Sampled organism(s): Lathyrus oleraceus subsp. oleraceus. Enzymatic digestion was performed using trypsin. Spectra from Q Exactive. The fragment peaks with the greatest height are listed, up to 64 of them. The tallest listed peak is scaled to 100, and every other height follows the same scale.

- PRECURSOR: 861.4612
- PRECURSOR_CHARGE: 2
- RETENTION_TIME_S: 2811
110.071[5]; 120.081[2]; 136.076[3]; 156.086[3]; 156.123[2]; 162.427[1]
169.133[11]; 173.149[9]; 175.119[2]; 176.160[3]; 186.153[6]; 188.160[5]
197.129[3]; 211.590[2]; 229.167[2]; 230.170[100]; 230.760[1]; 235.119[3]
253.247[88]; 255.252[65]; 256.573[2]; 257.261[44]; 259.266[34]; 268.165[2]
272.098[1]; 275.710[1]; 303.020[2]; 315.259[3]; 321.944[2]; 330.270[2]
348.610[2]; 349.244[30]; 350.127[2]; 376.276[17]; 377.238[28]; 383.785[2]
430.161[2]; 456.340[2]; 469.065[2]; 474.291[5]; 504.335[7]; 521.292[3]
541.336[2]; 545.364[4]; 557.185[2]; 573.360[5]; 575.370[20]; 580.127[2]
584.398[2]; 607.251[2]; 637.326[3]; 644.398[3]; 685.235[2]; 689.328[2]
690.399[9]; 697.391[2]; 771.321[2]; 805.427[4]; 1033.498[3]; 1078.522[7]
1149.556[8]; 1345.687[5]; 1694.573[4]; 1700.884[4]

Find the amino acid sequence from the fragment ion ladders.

The precursor ion at m/z 861.4612 carries charge 2+, so its neutral mass is 1720.908 Da.

We read the y series from the C-terminus, starting from water plus a proton (19.018):
y1 376.276: +357.258 = K(+229.16)
y2 504.335: +128.059 = Q
y3 575.370: +71.035 = A
y4 690.399: +115.029 = D
y5 805.427: +115.028 = D
y? 1078.522: +273.095 = maybe S + W; order not shown
y? 1149.556: +71.034 = A
y? 1345.687: +196.131 = maybe P + V; order not shown
Taking the last y ion from MH+ leaves 376.23 = F with the terminal +229.16

b ladder from the N-terminus, baseline proton = 1.007:
b1 377.238: +376.231 = F with the terminal +229.16
b2 474.291: +97.053 = P
b3 573.360: +99.069 = V
b4 644.398: +71.038 = A

Putting the steps together: [TMT6plex]-FPVA(273.095 Da)DDAQK[TMT6plex]. This is not a full sequence.

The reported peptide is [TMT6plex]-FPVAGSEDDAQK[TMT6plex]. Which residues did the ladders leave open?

273.095 Da is GSE, whose residues add up to 273.096.
The peptide's calculated mass is 1720.904 Da.

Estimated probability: 99%
Ion assignments:
120.081  Imm-F
230.170  whole tag
268.165  int PVA
349.244  a1+
376.276  y1+
377.238  b1+
474.291  b2+
504.335  y2+
545.364  a3+
573.360  b3+
575.370  y3+
644.398  b4+
690.399  y4+
805.427  y5+
1078.522  y8+
1149.556  y9+
1345.687  y11+